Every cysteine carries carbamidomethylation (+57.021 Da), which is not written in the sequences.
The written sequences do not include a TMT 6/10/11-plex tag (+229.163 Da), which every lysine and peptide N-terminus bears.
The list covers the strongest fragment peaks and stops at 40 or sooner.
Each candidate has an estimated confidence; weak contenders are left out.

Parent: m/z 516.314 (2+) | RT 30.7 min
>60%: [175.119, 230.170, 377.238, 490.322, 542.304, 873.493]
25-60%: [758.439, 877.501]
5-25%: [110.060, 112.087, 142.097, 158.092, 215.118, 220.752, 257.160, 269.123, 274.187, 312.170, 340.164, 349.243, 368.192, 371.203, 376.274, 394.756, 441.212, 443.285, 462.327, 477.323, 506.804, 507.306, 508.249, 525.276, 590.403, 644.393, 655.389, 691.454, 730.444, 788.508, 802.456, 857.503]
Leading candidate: FIPGNVR - very strong
Mods: only the fixed ones | Elemental formula: C45[13C]4H79N12[15N]O11 | Explained intensity: 67% | Cleavages seen: 5 of 6 | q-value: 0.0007 | Source protein: Ribonuclease J (rnj, A0ABX6NHR6) | Location: 332-338 | Residues whose order the peaks leave open: P3-G4
Identified fragments:
  112.087 imm(R-NH3)
  158.092 y1-NH3
  175.119 y1
  230.170 tag ion
  257.160 y2-NH3
  269.123 internal PGN
  274.187 y2
  349.243 a1
  368.192 internal PGNV
  371.203 y3-NH3
  377.238 b1
  462.327 a2
  490.322 b2
  507.306 parent-H2O++
  525.276 y5-NH3
  542.304 y5
  644.393 b4
  655.389 y6
  730.444 a5
  758.439 b5
  857.503 b6

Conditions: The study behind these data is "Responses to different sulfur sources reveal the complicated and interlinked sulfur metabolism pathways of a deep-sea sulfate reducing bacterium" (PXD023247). Organism: Oceanidesulfovibrio marinus. Conditions of this sample: run type: fraction series; strain: CS1; material: cells. Proteins were subjected to digestion with trypsin. Tandem mass spectra were obtained on Q Exactive Plus by means of HCD fragmentation.